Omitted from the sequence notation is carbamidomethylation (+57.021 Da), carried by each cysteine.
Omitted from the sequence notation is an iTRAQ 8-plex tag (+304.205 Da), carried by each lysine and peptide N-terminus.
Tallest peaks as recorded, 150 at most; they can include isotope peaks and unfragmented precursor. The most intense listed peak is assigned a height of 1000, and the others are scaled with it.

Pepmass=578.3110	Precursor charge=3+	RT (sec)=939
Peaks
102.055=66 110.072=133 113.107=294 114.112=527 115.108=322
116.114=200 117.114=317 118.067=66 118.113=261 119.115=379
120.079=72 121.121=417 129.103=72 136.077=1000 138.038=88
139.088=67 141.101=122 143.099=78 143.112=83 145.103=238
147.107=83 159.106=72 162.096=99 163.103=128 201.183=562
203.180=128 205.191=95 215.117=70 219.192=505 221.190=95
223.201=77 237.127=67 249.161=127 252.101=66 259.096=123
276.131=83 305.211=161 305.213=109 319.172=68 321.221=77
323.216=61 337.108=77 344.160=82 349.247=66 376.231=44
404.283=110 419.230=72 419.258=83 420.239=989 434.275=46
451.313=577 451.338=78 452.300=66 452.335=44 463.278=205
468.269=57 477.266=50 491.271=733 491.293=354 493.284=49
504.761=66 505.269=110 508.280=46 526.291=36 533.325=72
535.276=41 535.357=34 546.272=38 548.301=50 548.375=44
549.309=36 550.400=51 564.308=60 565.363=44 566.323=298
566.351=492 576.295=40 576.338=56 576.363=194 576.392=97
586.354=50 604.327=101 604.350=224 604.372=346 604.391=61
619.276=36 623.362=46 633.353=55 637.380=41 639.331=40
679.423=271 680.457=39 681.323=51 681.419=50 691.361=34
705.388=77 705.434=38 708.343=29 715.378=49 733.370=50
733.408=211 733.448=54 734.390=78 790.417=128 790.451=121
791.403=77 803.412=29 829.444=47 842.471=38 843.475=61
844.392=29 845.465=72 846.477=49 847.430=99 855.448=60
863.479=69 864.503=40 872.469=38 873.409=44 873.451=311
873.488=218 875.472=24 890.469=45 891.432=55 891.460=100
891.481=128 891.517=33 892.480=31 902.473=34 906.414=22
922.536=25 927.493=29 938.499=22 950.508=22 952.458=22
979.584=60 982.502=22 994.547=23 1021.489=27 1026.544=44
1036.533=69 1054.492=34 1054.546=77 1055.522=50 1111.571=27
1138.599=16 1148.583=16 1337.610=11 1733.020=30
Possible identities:
1. DAIEGTYIDK: 99%
Mods: only the fixed ones
Calculated mass: 1731.9504 Da
Mass error: -22.6 ppm
Matched intensity: 49%
Source protein: Small ribosomal subunit protein uS17 (Ahy_A01g001307, A0A445AVN4)
Position in protein: 48-57
Taxon: Arachis hypogaea
Neutral mass: 1731.911 Da
Labelled peaks:
| m/z | ion |
|---|---|
| 451.313 | y1 |
| 566.351 | y2 |
| 679.423 | y3 |
| 420.239 | b1 |
| 491.271 | b2 |
| 604.372 | b3 |
| 733.408 | b4 |
| 790.417 | b5 |
| 891.481 | b6 |
| 1054.546 | b7 |
| 586.354 | b3-H2O |
| 873.451 | b6-H2O |
| 1036.533 | b7-H2O |
| 463.278 | a2 |
| 576.363 | a3 |
| 863.479 | a6 |
| 1026.544 | a7 |
| 102.055 | immonium E |
| 136.077 | immonium Y |
| 305.213 | cleaved tag |
| 113.107 | reporter |
| 114.112 | reporter |
| 115.108 | reporter |
| 116.114 | reporter |
| 117.114 | reporter |
| 118.113 | reporter |
| 119.115 | reporter |
| 121.121 | reporter |
| 892.480 | b6+i |

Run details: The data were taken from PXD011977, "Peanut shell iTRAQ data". The sample is from Arachis hypogaea. The sample: run type: fraction series; material: shell; extract: high-pH reversed-phase peptide fraction; itraq channels: mixed treatment conditions. Proteolysis was carried out with trypsin. Note that the instrument was TripleTOF 5600.